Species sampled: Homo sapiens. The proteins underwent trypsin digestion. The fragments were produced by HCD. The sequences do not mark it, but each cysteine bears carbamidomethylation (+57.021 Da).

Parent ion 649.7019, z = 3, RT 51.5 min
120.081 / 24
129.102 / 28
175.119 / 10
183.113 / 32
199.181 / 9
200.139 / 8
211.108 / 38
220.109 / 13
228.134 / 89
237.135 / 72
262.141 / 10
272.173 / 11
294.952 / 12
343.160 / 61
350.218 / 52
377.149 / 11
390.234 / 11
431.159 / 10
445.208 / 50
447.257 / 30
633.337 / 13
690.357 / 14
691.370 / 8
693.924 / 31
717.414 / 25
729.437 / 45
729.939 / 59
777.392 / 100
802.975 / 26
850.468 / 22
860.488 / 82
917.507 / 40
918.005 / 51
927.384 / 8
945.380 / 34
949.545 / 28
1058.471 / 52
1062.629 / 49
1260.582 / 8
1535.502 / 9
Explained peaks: y2 +DK at 262.141; y3 +K at 390.234; y6 +EVV at 717.414; y12++ at 693.924; y13++ +A at 729.437; y14++ +F at 802.975; y15++ +D at 860.488; y16++ +N at 917.507; b2 +LN at 228.134; b3 +D at 343.160; y1-H2O at 129.102; b2-NH3 at 211.108; a2 at 200.139; immonium F at 120.081; y13++ isotope at 729.939; y16++ isotope at 918.005
First choice: LNDFASTVRILEVVKDK 99%
Modifications: none | Elemental formula: C87H147N23O27 | Precursor mass error: +0.1 ppm | Cleavages seen: 8 of 16 | Source protein: Cytochrome c oxidase subunit 5A, mitochondrial (COX5A, P20674) | Protein's organism: Homo sapiens | Order taken from the database: S6-L11, E12-V14, D16-K17